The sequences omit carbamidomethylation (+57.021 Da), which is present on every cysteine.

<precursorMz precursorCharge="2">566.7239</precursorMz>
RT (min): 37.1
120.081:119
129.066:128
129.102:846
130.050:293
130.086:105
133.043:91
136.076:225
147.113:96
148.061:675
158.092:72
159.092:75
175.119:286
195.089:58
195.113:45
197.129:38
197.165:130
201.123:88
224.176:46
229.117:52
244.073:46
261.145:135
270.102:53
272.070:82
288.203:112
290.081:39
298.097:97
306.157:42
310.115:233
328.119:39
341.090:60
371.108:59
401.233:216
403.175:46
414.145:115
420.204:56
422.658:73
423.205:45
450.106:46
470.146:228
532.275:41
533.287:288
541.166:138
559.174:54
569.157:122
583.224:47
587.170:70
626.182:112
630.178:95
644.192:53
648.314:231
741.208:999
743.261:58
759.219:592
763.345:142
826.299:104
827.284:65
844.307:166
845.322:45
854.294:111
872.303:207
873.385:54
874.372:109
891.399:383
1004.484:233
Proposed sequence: ECCHGDLLE, 0.99
PTMs: only the fixed ones
Monoisotopic mass: 1131.4325 Da
Intensity explained: 44%
Bonds covered: 6 of 8
Neutral mass: 1131.433 Da
Specificity: one end was not made by the enzyme
Stretches of unproven order: E1-C2, C3-H4
Peak identities: 148.061 [y1] | 261.145 [y2] | 290.081 [b2] | 587.170 [b4] | 644.192 [b5] | 759.219 [b6] | 872.303 [b7] | 130.050 [y1-H2O] | 272.070 [b2-H2O] | 569.157 [b4-H2O] | 626.182 [b5-H2O] | 741.208 [b6-H2O] | 371.108 [b6-H2O(2+)] | 854.294 [b7-H2O] | 559.174 [a4] | 844.307 [a7] | 310.115 [int. HGD] | 470.146 [int. CHGD] | 133.043 [immonium C(cam)]

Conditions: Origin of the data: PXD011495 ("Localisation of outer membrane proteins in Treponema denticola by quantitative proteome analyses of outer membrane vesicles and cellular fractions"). Biological source: Treponema denticola ATCC 35405. Sample conditions: strain: ATCC 35405. Cleaved with trypsin. How were the spectra acquired? On Q Exactive, using HCD.